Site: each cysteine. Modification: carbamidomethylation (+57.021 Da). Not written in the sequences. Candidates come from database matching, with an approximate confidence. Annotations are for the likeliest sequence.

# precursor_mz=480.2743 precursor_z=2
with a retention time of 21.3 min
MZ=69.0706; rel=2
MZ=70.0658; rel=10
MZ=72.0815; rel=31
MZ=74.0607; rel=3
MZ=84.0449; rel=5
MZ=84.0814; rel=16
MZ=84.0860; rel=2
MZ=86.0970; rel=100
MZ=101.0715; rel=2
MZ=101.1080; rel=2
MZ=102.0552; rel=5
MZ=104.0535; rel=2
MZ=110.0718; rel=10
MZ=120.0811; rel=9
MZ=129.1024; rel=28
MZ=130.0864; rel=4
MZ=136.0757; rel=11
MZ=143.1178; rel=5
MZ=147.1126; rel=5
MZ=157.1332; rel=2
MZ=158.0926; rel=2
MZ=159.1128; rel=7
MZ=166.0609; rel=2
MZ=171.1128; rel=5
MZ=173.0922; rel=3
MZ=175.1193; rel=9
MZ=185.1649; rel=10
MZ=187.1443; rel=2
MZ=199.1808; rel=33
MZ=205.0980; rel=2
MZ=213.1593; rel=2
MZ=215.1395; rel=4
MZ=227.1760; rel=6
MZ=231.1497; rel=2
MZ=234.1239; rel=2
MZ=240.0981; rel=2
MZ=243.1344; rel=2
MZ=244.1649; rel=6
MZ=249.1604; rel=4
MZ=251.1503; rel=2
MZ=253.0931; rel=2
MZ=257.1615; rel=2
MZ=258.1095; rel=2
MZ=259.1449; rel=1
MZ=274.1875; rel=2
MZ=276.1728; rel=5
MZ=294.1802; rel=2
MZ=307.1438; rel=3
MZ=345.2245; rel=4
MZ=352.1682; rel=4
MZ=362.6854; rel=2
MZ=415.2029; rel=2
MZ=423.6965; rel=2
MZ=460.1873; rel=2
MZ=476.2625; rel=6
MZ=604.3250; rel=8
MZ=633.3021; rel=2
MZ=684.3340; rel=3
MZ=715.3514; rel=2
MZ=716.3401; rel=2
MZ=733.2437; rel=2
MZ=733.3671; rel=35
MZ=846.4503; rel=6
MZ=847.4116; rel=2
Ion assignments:
m/z 175.1193: y1
m/z 274.1875: y2
m/z 345.2245: y3
m/z 476.2625: y4
m/z 604.3250: y5
m/z 733.3671: y6
m/z 846.4503: y7
m/z 227.1760: b2
m/z 158.0926: y1-NH3
m/z 257.1615: y2-NH3
m/z 715.3514: y6-H2O
m/z 716.3401: y6-NH3
m/z 199.1808: a2
m/z 143.1178: int AV-CO
m/z 171.1128: int AV
m/z 215.1395: int IE-CO
m/z 240.0981: int EQ-H2O
m/z 243.1344: int IE
m/z 258.1095: int EQ
m/z 460.1873: int EQMA
m/z 72.0815: immonium V
m/z 84.0449: immonium E-H2O
m/z 86.0970: immonium L/I
m/z 101.0715: immonium Q
m/z 102.0552: immonium E
m/z 104.0535: immonium M
Proposed peptides:
#1 LIEQMAVR, very strong
Formula: C41H74N12O12S | Theoretical neutral mass: 958.5270 Da | Mass error: +7.4 ppm | Cleavages seen: 7 of 7 | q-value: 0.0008 | Protein match: Transaldolase (ANACAC_00433, B0MA59) | Protein positions: 88-95 | Organism: Anaerostipes caccae | Residues the ladder does not order: none

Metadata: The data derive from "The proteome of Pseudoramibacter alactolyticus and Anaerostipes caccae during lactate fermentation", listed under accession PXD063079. Species in the dataset: Anaerostipes caccae and Pseudoramibacter alactolyticus. Sample conditions: material: cells; time: mid-exponential phase. The proteins had been digested by trypsin. Fragment spectra were generated by HCD and measured on Q Exactive.